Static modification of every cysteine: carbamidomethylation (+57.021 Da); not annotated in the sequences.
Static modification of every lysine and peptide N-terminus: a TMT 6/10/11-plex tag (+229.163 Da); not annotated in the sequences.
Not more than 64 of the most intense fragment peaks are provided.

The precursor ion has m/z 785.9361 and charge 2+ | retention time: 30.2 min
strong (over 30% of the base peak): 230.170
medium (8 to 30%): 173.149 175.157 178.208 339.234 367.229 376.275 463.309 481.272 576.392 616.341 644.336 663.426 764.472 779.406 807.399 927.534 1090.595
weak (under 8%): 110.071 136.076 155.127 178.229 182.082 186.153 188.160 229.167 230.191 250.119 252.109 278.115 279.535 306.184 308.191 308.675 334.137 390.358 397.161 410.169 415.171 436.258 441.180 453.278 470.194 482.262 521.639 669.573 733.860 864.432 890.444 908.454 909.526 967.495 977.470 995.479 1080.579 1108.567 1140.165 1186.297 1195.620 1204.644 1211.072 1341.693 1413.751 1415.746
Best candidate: HNYYTSISK
Confidence: secure, 99%
Chemical formula: C66[13C]8H113N15[15N]2O20; Theoretical neutral mass: 1569.8557 Da; Precursor error: +1.2 ppm; Backbone bonds with an ion: 8 of 8; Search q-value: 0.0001; Protein match: Phosphoglycerate mutase 2 (Pgam2, O70250); Organism: Mus musculus; Precursor neutral mass: 1569.858 Da; Order not shown by the fragments: none
Fragment matches: 230.170: cleaved tag, 481.272: b(2), 367.229: b(1), 463.309: y(2), 644.336: b(3), 339.234: a(1), 616.341: a(3), 764.472: y(5), 376.275: y(1), 807.399: b(4), 663.426: y(4), 927.534: y(6), 1090.595: y(7), 576.392: y(3), 779.406: a(4), 977.470: b(6)-H2O, 453.278: a(2), 908.454: b(5), 110.071: imm H, 136.076: imm Y, 1204.644: y(8), 278.115: internal-NY, 441.180: internal-NYY, 250.119: internal-NY-CO, 995.479: b(6), 1108.567: b(7), 890.444: b(5)-H2O, 909.526: y(6)-H2O

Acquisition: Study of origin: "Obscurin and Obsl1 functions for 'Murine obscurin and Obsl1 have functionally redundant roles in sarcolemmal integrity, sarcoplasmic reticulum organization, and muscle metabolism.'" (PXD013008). Source species: Mus musculus. Sample details: run type: fraction series; material: tibialis anterior muscle. Cleavage enzyme: trypsin. Instrument and fragmentation method: LTQ Orbitrap Elite, HCD.